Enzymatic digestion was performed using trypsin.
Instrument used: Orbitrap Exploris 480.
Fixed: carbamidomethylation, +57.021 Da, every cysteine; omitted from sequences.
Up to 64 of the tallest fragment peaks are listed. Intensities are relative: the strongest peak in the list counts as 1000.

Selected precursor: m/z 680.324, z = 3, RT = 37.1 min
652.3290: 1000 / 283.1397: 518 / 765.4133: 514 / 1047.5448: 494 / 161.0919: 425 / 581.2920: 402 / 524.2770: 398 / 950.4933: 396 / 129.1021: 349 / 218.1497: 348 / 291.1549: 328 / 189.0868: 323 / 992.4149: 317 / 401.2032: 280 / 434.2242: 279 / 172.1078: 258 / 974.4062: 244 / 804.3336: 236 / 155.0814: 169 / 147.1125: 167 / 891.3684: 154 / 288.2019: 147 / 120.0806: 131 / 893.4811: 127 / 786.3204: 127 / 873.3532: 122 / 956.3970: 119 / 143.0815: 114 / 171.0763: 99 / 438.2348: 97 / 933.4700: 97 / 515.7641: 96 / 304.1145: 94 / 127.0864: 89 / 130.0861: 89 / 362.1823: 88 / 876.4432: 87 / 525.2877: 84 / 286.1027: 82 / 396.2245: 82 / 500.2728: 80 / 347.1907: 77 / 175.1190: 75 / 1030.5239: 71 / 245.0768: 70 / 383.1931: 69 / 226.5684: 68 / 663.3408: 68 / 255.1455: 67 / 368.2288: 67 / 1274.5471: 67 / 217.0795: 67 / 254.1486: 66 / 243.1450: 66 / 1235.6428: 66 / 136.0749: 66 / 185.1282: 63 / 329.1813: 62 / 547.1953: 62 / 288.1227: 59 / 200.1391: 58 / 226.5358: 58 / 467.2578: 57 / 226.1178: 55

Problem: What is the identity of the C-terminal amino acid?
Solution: Lysine, i.e. K.

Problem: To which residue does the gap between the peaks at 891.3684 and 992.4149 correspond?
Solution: A difference of 101.0465 is observed; it matches threonine (T), residue mass 101.0477.

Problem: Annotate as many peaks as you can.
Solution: {"immonium F": 120.08, "int. PG-CO": 127.09, "y1-H2O": 129.10, "y1-NH3": 130.09, "y1": 147.11, "int. PG": 155.08, "a2": 161.09, "b2-H2O": 171.08, "int. IA": 185.13, "b2": 189.09, "y2-H2O": 200.14, "int. ES": 217.08, "y2": 218.15, "int. NK": 243.15, "int. DE": 245.08, "int. PGQ": 283.14, "b3-H2O": 286.10, "b3": 304.11, "y3-H2O": 329.18, "y3": 347.19, "int. PGQI": 396.22, "y4": 434.22, "y8-H2O 2+": 438.23, "int. PGQIA": 467.26, "y10-NH3 2+": 515.76, "y10 2+": 524.28, "b5": 547.20, "y5": 581.29, "y6": 652.33, "y7": 765.41, "b7-H2O": 786.32, "b7": 804.33, "b8-H2O": 873.35, "y8-NH3": 876.44, "b8": 891.37, "y9-NH3": 933.47, "y9": 950.49, "b9-H2O": 974.41, "b9": 992.41, "y10-NH3": 1030.52, "y10": 1047.54, "b12": 1274.55}

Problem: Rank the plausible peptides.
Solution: TSDENKESTPGQIAFSEAK, 0.99

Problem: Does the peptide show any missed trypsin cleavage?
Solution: The number of missed sites is 1: after K6.